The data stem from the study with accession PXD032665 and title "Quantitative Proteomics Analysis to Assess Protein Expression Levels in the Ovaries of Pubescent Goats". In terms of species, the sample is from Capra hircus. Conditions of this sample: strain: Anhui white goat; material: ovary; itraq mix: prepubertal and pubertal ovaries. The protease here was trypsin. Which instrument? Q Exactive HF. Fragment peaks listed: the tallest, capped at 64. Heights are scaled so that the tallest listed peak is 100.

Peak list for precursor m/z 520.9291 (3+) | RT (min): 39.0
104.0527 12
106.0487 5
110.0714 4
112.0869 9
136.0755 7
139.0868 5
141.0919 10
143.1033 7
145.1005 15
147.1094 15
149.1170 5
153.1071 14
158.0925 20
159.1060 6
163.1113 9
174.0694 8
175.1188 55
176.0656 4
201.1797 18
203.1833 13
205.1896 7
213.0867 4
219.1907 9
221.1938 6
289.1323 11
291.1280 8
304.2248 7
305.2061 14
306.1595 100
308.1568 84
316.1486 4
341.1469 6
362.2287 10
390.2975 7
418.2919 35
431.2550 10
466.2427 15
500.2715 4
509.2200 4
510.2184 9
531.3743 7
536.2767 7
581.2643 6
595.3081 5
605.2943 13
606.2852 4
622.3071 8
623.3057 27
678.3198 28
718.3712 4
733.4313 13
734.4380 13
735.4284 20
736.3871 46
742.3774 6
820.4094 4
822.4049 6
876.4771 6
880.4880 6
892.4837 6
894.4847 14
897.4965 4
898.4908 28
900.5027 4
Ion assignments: 112.0869 (R-NH3 immonium); 136.0755 (Y immonium); 158.0925 (y1-NH3); 175.1188 (y1); 362.2287 (b1); 466.2427 (y3); 536.2767 (b2); 581.2643 (y4); 595.3081 (a3); 605.2943 (b3-H2O); 623.3057 (b3); 678.3198 (y5)
Leading candidate: (+304.21)-GC(+71.04)SFLPDQYR [strong] or (+304.21)-GC(+71.04)SLFPDQYR [very weak]
Two adjacent residues could be the other way round.
Molecular formula: C62[13C]7H105N18[15N]O20S; Mass error: -3.5 ppm; Bonds covered: 7 of 9; Order not fixed by the main ion series: F4-L5, Q8-Y9